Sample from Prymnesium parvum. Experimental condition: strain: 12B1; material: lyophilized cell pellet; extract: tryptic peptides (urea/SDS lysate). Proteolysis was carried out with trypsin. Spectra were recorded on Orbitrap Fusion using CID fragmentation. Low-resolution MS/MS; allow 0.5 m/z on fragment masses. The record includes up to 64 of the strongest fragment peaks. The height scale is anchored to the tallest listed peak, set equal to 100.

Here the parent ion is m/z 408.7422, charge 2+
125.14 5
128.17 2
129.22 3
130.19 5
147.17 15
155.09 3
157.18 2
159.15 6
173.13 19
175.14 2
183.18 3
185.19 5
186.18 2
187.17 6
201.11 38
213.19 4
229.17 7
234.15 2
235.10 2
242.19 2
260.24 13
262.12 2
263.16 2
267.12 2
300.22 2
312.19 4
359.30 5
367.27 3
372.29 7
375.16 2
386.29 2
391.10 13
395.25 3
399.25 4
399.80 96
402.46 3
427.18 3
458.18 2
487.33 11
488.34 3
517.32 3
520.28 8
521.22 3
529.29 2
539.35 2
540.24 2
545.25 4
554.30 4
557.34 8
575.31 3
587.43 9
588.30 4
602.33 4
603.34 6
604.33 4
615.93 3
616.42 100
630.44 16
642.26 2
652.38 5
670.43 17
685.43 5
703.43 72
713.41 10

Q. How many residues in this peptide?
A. Residue count: 7.

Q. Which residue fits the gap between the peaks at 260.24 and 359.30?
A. The residue mass of valine (V) is 99.07, which matches the gap of 99.06.

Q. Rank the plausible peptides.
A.
#1 LSEQVLK 99%

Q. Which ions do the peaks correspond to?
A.
147.17 → y1
173.13 → a2
183.18 → b2-H2O
201.11 → b2
242.19 → y2-H2O
260.24 → y2
312.19 → b3-H2O
359.30 → y3
399.80 → prec-H2O^2+
458.18 → b4
487.33 → y4
488.34 → y4 isotope
539.35 → b5-H2O
557.34 → b5
616.42 → y5
652.38 → b6-H2O
670.43 → b6
685.43 → y6-H2O
703.43 → y6

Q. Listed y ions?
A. y1, y2, y3, y4, y5 and y6.

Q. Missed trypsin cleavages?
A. None.

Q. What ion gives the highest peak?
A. The ion at m/z 616.42 is y5, corresponding to the last 5 residues (EQVLK), charge 1+.